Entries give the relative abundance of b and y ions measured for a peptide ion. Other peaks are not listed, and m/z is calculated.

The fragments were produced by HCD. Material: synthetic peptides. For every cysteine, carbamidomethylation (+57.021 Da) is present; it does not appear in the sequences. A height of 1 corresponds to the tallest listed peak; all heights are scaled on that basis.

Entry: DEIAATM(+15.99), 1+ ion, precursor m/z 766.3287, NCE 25
(166.053,0.35) y1
(245.077,0.10) b2
(267.101,1.00) y2
(338.138,0.99) y3
(358.161,0.25) b3
(409.175,0.69) y4
(429.198,0.50) b4
(500.235,0.79) b5
(522.259,0.23) y5
(601.283,0.84) b6

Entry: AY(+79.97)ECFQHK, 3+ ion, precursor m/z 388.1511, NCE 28
(147.113,0.55) y1
(284.172,0.70) y2
(315.074,1.00) b2
(360.168,0.14) y5++
(424.690,0.15) y6++
(444.117,0.89) b3
(546.204,0.18) y7++
(559.299,0.35) y4
(604.147,0.13) b4
(719.329,0.59) y5

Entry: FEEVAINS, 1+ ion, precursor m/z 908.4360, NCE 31
(220.093,0.20) y2
(277.118,0.65) b2
(333.177,0.04) y3
(406.161,1.00) b3
(505.229,0.30) b4
(576.266,0.38) b5
(689.350,0.06) b6

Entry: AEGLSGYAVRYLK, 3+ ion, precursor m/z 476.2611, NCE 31
(147.113,0.19) y1
(201.087,0.52) b2
(258.108,0.20) b3
(260.197,0.05) y2
(375.237,0.04) y6++
(423.260,0.04) y3
(456.769,0.11) y7++
(485.279,0.27) y8++
(528.795,0.94) y9++
(579.361,0.13) y4
(585.338,0.12) y10++
(613.848,1.00) y11++
(678.430,0.12) y5
(749.467,0.38) y6
(912.530,0.13) y7
(969.552,0.23) y8
(1056.584,0.36) y9

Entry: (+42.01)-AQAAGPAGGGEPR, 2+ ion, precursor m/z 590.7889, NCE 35
(175.119,0.07) y1
(242.114,1.00) b2
(272.172,0.42) y2
(313.151,0.87) b3
(370.688,0.09) y8++
(384.188,0.17) b4
(399.199,0.03) y9++
(441.209,0.07) b5
(458.236,0.02) y4
(515.257,0.06) y5
(572.279,0.19) y6
(643.316,0.08) y7
(723.342,0.02) b9
(740.369,0.53) y8
(780.363,0.04) b10
(797.390,0.85) y9
(868.427,0.36) y10
(939.464,0.17) y11

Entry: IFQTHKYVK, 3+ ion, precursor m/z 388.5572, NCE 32
(147.113,1.00) y1
(246.181,0.36) y2
(261.160,0.07) b2
(269.173,0.01) y4++
(337.703,0.16) y5++
(388.227,0.16) y6++
(409.245,0.44) y3
(452.256,0.12) y7++
(509.279,0.02) b8++
(525.790,0.53) y8++
(537.340,0.44) y4
(674.398,0.37) y5
(775.446,0.75) y6
(903.505,0.07) y7